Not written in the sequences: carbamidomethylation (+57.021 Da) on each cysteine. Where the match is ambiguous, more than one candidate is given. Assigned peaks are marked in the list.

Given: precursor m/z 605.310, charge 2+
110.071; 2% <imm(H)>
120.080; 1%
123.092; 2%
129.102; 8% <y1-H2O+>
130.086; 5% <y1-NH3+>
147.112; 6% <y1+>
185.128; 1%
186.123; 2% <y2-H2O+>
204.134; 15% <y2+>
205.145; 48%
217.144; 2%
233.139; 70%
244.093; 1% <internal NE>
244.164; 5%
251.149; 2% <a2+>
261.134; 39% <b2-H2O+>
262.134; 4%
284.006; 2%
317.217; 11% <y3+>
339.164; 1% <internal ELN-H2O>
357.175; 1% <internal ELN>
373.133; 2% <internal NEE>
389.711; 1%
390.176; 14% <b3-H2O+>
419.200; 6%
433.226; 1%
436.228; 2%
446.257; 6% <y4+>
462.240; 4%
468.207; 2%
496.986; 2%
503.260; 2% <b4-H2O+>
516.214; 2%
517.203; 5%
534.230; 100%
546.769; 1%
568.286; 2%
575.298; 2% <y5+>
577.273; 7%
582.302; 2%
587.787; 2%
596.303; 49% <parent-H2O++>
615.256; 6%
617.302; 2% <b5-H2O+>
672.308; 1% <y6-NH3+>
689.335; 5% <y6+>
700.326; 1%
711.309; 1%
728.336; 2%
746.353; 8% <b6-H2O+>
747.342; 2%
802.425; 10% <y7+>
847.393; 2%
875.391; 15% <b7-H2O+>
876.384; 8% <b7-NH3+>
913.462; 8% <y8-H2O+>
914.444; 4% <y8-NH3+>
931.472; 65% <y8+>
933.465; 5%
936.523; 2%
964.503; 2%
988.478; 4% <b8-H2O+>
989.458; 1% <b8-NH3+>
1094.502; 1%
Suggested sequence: [+42.0106]-VHELNEEIGK 99%
Explained intensity: 50% | Bond coverage: 8 of 9 | Order not fixed by the main ion series: V1-H2

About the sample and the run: The sample was prepared from Homo sapiens. Proteins were digested with trypsin. Precursor fragmentation: HCD.